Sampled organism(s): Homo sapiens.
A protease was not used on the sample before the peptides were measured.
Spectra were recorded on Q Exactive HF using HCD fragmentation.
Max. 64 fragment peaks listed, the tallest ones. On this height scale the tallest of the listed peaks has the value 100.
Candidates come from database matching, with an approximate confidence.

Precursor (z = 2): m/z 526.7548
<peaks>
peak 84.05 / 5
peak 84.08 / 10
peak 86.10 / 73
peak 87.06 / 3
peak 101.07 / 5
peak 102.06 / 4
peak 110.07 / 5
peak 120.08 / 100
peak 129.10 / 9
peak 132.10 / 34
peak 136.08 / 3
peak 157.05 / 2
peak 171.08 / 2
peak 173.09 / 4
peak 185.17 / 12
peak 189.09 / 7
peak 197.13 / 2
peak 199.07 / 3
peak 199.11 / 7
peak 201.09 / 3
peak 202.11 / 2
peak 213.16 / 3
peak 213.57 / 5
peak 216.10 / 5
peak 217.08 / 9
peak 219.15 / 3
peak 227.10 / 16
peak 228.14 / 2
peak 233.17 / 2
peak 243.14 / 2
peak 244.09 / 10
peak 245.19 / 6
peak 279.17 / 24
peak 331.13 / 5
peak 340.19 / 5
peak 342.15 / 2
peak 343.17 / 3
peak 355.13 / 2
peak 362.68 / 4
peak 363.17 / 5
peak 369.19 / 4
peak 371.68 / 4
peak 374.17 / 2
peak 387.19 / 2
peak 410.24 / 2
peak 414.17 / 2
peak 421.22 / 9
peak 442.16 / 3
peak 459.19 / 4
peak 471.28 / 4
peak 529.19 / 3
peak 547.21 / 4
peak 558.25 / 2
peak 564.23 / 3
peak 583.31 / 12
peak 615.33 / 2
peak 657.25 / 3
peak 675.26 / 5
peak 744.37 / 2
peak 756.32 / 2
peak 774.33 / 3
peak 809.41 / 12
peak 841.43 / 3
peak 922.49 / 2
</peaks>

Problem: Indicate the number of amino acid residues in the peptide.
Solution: It contains 9 residues.

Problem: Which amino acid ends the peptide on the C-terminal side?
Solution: Leucine or isoleucine, symbol L/I.

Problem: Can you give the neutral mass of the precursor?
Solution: It is 1051.495 Da, since (m/z − 1.00728) × 2 gives that value.

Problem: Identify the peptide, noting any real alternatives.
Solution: SESQDQVFL
Probability correct: 0.99

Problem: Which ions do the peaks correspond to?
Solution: {"imm E-H2O": 84.05, "imm L/I": 86.10, "imm Q": 101.07, "imm E": 102.06, "imm F": 120.08, "y1": 132.10, "a2": 189.09, "b2-H2O": 199.07, "SQ internal": 216.10, "b2": 217.08, "QV internal": 228.14, "QD internal": 244.09, "y2": 279.17, "SQD internal": 331.13, "DQV internal": 343.17, "b4-H2O": 414.17, "SQDQ internal": 459.19, "b5-H2O": 529.19, "b5": 547.21, "b6-H2O": 657.25, "b6": 675.26, "b7-H2O": 756.32, "b7": 774.33}

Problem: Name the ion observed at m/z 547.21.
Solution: m/z 547.21 represents b5, namely the first 5 residues (SESQD), charge 1+.